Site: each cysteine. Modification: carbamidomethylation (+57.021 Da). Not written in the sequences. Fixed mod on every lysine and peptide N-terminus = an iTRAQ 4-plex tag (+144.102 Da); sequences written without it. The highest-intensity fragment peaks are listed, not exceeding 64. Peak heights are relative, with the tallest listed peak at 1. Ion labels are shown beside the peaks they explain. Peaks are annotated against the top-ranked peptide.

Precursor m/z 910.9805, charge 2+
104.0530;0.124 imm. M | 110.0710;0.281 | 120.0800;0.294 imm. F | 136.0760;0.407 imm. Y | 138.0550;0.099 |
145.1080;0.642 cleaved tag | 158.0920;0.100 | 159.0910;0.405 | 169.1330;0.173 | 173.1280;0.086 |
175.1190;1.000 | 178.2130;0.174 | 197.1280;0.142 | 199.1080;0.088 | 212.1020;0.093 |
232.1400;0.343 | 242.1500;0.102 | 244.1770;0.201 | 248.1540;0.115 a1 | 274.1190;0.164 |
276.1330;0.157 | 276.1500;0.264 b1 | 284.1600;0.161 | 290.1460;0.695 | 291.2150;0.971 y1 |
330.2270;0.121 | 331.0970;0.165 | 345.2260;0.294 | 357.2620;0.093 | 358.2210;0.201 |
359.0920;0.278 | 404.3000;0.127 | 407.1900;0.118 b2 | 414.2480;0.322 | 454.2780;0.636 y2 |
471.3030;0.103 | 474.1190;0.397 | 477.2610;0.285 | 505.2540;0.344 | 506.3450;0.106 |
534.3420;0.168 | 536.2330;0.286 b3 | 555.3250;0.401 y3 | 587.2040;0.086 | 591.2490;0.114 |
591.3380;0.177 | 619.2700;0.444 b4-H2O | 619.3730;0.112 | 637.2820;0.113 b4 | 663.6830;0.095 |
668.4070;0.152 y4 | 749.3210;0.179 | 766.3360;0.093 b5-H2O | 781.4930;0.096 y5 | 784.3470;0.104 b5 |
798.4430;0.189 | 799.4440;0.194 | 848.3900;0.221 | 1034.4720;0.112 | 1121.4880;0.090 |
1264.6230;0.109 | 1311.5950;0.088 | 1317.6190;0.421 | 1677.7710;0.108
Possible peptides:
- MMETFQQLITYK, firm
Chemical formula: C77[13C]6H133N17[15N]2O22S2 | Backbone bonds with an ion: 10 of 11 | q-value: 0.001 | Species: Mus musculus | Observed mass: 1819.946 Da

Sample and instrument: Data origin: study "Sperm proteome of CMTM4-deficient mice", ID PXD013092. The sample comes from Mus musculus. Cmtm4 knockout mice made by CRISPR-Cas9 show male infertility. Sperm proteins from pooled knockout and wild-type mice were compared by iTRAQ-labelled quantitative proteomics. Pooled sperm proteins reduced with DTT, alkylated with iodoacetamide, trypsin digested overnight, iTRAQ labelled; analysed on a Q Exactive. The digesting enzyme was trypsin. The mass spectrometer was Q Exactive.